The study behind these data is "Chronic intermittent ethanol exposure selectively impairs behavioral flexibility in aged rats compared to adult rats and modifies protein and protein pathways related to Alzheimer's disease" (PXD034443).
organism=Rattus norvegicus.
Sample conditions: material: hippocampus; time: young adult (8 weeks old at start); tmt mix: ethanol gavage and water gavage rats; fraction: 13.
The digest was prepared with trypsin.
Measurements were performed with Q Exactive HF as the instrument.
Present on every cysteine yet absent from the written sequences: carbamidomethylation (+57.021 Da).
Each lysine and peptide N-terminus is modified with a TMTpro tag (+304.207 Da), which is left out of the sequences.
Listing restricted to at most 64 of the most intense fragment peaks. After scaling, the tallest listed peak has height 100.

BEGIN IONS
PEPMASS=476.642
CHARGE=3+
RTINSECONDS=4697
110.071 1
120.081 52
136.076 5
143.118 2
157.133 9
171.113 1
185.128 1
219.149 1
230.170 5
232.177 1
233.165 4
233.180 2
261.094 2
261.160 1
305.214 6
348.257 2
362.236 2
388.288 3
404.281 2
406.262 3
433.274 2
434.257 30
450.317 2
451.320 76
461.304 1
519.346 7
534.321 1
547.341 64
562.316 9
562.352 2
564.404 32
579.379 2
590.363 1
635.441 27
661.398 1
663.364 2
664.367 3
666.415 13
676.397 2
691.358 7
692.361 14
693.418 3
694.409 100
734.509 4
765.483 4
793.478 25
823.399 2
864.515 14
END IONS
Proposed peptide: EIFVAIK
Conf.: 99%
PTMs: only the fixed ones | Chemical formula: C56[13C]14H116N10[15N]4O16 | Theoretical neutral mass: 1426.9045 Da | Matched intensity: 86% | Bond coverage: 6 of 6 | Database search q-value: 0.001 | Residues whose order the peaks leave open: none
Fragment assignments:
  120.081 imm. F
  143.118 int(VA-CO)
  157.133 int(AI-CO)
  171.113 int(VA)
  185.128 int(AI)
  233.165 int(IF-CO)
  261.160 int(IF)
  305.214 tag ion
  406.262 a1+
  434.257 b1+
  451.320 y1+
  519.346 a2+
  547.341 b2+
  564.404 y2+
  635.441 y3+
  666.415 a3+
  676.397 b3-H2O+
  694.409 b3+
  734.509 y4+
  765.483 a4+
  793.478 b4+
  864.515 b5+